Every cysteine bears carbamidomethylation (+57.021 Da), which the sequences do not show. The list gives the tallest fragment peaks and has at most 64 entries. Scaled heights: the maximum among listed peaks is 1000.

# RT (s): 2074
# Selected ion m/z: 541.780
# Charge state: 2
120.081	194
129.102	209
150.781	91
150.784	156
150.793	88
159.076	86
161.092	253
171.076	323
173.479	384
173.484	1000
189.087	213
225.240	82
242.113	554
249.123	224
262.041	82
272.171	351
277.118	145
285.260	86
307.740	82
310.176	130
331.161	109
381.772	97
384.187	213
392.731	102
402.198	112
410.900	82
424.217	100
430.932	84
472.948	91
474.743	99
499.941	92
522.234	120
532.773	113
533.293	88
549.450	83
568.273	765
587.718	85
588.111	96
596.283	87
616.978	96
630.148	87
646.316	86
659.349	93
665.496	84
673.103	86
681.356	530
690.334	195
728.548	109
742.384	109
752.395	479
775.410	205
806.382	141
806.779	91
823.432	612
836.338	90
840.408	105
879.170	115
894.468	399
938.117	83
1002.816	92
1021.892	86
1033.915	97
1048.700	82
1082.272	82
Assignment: TSAAALGSNYK
Assignment confidence: 99%
Molecular formula: C46H75N13O17
Calculated mass: 1081.5404 Da
Cleavages seen: 7 of 10
Measured neutral mass: 1081.545 Da
Order not fixed by the main ion series: T1-S2, G7-S8, Y10-K11
Identified fragments:
| m/z | ion |
|---|---|
| 568.273 | y5 |
| 823.432 | y8 |
| 242.113 | b3-H2O |
| 681.356 | y6 |
| 752.395 | y7 |
| 894.468 | y9 |
| 171.076 | b2-H2O |
| 161.092 | a2 |
| 189.087 | b2 |
| 384.187 | b5-H2O |
| 129.102 | y1-H2O |
| 310.176 | y2 |
| 532.773 | prec-H2O^2 |
| 402.198 | b5 |
| 331.161 | b4 |
| 424.217 | y3 |
| 159.076 | internal-SA |

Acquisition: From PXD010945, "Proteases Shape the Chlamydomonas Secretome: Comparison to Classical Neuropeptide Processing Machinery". organism=Chlamydomonas reinhardtii. Recorded for this sample: material: soluble secretome of mating gametes; extract: SDS-PAGE gel slice, tryptic digest. Digestion was done with trypsin. Mass spectrometer: Orbitrap Fusion. Fragmentation method: HCD.